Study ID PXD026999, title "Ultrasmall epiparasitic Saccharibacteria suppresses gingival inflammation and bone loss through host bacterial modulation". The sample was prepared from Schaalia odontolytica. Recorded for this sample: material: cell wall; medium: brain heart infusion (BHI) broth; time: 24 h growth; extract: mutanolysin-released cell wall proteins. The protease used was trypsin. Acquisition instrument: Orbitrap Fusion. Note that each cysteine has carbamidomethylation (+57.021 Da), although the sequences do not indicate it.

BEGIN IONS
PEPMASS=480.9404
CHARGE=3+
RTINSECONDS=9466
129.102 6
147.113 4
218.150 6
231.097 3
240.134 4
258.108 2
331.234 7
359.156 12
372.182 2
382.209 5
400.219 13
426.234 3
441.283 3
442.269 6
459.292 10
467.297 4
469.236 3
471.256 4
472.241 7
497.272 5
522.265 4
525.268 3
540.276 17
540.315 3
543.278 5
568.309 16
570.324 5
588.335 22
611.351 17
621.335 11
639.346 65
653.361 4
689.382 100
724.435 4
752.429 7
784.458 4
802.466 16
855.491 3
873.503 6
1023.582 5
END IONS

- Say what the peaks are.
  - 129.102: y1-H2O
- 147.113: y1
- 218.150: y2
- 231.097: TE internal
- 240.134: b5-H2O++
- 258.108: EQ internal
- 331.234: y3
- 359.156: TEQ internal
- 382.209: b4-H2O
- 400.219: b4
- 441.283: y4-H2O
- 442.269: y4-NH3
- 459.292: y4
- 472.241: ITEQ internal
- 497.272: b5
- 540.315: a6
- 568.309: b6
- 570.324: y5-H2O
- 588.335: y5
- 611.351: a7
- 621.335: b7-H2O
- 639.346: b7
- 689.382: y6
- 724.435: a8
- 752.429: b8
- 784.458: y7-H2O
- 802.466: y7
- 855.491: y8-H2O
- 873.503: y8
- 1023.582: y10-H2O

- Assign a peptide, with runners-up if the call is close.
  GDKVPAAITEQLAK
Match confidence: high

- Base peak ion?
  It is y6 at m/z 689.382: the last 6 residues (TEQLAK), charge 1+.

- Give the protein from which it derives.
  Phosphoenolpyruvate carboxykinase [GTP] (pckG, A0A0V8RYG4), residues 588 to 601.

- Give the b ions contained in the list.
  b4, b5, b6, b7 and b8.

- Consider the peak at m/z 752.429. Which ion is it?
  Ion: b8. m/z: 752.429. Corresponds to the first 8 residues (GDKVPAAI), charge 1+.